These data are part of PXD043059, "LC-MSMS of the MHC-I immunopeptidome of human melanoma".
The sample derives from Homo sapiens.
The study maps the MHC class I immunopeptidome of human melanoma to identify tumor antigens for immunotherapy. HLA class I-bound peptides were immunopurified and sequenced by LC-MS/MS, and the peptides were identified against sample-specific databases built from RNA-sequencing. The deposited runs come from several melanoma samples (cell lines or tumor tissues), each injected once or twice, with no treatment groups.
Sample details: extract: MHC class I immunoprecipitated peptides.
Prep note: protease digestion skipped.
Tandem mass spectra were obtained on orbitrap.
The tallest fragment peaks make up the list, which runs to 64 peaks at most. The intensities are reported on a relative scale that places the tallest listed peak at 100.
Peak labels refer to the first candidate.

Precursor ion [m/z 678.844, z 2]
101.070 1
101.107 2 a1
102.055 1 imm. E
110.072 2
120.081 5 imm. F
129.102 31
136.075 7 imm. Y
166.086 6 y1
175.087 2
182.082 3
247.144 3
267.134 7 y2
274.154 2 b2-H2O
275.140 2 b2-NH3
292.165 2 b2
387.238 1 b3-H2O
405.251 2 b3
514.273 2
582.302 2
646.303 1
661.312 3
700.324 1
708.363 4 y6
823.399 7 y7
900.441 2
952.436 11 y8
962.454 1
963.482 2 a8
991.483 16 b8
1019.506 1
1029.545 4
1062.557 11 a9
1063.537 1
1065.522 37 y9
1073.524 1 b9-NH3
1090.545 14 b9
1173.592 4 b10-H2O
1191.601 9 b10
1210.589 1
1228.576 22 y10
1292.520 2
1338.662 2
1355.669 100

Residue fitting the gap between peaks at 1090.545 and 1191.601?
The spacing of 101.056 matches threonine (T), whose residue mass is 101.048.

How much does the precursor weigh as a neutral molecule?
Using (m/z − 1.00728) × 2, the mass is 1355.673 Da.

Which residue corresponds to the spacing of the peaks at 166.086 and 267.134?
The gap amounts to 101.048; the matching residue is threonine (T) at residue mass 101.048.

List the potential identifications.
KYLEDRGEVTF, confident

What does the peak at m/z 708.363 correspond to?
m/z: 708.363 | Ion: y6 | Description: the last 6 residues (RGEVTF), charge 1+